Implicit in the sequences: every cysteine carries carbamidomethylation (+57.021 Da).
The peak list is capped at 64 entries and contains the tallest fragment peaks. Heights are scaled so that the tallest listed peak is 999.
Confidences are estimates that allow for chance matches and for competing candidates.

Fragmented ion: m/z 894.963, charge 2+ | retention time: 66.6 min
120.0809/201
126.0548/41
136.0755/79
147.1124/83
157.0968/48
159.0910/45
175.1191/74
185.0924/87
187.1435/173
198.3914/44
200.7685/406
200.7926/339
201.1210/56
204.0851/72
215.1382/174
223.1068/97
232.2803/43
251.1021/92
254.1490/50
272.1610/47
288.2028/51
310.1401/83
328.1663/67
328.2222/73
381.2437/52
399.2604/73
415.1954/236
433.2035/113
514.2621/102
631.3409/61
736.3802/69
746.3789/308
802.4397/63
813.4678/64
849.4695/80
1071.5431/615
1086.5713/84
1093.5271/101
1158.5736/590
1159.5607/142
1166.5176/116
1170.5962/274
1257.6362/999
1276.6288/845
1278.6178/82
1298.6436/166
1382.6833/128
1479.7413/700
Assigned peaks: y11 at 1257.64; y9 at 1071.54; y10 at 1158.57; y6 at 746.38; b4-H2O at 415.20; Imm-F at 120.08; b4 at 433.20; b5-H2O at 514.26; b2 at 185.09; y1 at 175.12; b6 at 631.34; a2 at 157.10
Proposed peptide: SPFTVVSPLDLNQESR (confidence 90%)
Modifications: none; Formula: C78H125N21O27; Calculated mass: 1787.9054 Da; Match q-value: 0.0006; Protein: Arrestin domain-containing protein 17 (724328, A0A7M7FYT4); Protein positions: 144-159

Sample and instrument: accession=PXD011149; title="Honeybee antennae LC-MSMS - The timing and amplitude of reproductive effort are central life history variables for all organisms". The biological source of the sample is Apis mellifera. Protein cleavage by trypsin. Instrument = Q Exactive.